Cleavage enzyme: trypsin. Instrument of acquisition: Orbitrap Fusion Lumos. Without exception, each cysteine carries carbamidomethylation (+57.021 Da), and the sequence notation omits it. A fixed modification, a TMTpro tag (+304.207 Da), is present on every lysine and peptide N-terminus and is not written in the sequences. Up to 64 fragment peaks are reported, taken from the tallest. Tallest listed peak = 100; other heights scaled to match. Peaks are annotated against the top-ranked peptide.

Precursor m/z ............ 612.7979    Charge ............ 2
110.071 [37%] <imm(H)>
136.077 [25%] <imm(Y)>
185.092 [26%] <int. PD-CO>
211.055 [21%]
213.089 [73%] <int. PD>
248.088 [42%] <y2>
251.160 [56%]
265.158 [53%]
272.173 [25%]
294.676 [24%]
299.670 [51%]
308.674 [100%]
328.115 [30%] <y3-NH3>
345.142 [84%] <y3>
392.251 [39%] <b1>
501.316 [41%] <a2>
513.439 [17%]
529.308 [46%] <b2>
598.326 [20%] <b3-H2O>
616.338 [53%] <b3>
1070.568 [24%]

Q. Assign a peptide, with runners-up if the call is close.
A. SHSYTPDN - fairly confident

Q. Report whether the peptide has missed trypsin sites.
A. No missed cleavages.

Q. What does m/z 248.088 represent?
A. The peak at m/z 248.088 is the ion y2, which here means the last 2 residues (DN), charge 1+.

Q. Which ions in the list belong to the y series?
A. y2 and y3.